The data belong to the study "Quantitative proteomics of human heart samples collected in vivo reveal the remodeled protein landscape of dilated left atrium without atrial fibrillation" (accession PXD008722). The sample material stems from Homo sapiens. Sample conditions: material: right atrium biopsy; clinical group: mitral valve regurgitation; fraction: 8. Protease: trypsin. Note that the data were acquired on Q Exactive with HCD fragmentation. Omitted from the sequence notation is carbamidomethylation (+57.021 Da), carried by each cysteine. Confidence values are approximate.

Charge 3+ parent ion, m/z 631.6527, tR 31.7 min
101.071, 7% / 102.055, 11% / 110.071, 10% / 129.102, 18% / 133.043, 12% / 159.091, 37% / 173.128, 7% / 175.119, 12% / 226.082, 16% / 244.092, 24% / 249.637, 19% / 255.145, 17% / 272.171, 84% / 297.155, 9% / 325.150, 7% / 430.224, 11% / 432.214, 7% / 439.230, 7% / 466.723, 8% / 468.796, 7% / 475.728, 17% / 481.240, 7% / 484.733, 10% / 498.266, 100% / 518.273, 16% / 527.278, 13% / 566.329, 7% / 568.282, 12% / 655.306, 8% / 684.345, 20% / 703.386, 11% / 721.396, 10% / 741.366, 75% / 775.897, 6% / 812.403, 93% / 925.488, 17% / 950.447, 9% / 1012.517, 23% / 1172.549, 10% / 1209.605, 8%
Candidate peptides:
1. ENVKLHCSIAGWPEPR (secure, 99%)
PTMs: only the fixed ones
Chemical formula: C83H129N25O24S
Calculated mass: 1891.9363 Da
Backbone bonds with an ion: 12 of 15
Protein match: Myomesin-1 (MYOM1, P52179)
Observed mass: 1891.936 Da
Residues whose order the peaks leave open: E1-N2, K4-L5, P13-E14
Peak annotations: y(1) (175.119) | y(2) (272.171) | y(4) (498.266) | y(4)^2 (249.637) | y(5) (684.345) | y(6) (741.366) | y(7) (812.403) | y(8) (925.488) | y(9) (1012.517) | y(10) (1172.549) | y(11)^2 (655.306) | y(13)^2 (775.897) | b(2) (244.092) | b(6) (721.396) | b(8)^2 (484.733) | b(11) (1209.605) | y(2)-NH3 (255.145) | y(4)-NH3 (481.240) | b(2)-H2O (226.082) | b(3)-H2O (325.150) | b(5)-H2O (566.329) | b(6)-H2O (703.386) | b(7)-H2O^2 (432.214) | b(8)-H2O (950.447) | b(8)-H2O^2 (475.728) | b(10)-NH3^2 (568.282) | a(1) (102.055) | imm H (110.071) | imm C(cam) (133.043) | imm W (159.091)